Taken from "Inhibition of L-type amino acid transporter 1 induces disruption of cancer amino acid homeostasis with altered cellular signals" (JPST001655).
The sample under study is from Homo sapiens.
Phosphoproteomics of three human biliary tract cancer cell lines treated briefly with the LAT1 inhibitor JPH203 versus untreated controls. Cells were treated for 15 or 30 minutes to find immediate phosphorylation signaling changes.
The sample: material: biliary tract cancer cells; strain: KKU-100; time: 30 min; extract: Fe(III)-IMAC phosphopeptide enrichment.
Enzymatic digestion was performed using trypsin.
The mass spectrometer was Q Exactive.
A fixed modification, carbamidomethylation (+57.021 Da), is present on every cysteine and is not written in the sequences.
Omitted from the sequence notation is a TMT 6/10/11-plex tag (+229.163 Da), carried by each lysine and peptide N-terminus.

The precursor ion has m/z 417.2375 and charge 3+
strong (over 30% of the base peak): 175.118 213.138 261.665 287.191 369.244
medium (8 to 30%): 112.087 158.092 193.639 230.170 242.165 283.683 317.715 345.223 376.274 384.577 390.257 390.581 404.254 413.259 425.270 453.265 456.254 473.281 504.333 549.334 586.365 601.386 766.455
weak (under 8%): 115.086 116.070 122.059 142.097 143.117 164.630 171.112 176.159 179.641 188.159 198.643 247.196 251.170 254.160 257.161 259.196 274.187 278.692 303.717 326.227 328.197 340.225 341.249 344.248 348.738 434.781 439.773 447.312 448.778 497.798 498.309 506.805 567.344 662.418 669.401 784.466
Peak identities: 175.12 = y1, 274.19 = y2, 345.22 = y3, 473.28 = y4, 586.37 = y5, 193.64 = b1^2, 242.17 = b2^2, 158.09 = y1-17, 257.16 = y2-17, 328.20 = y3-17, 456.25 = y4-17, 669.40 = y6-98, 766.46 = y7-98, 283.68 = b3-98^2, 340.23 = b4-98^2, 404.25 = b5-98^2, 439.77 = b6-98^2, 384.58 = prec-98^3, 112.09 = imm R-17, 230.17 = whole tag
Possible peptides: {"RPT[Phospho]LQAVR": "99%"}
Molecular formula: C48[13C]4H94N16[15N]O16P
Calculated monoisotopic mass: 1248.6907 Da
Precursor mass error: +0.0 ppm
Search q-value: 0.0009
From protein: Rho GTPase-activating protein 12 (ARHGAP12, Q8IWW6)
Organism: Homo sapiens
Neutral mass: 1248.691 Da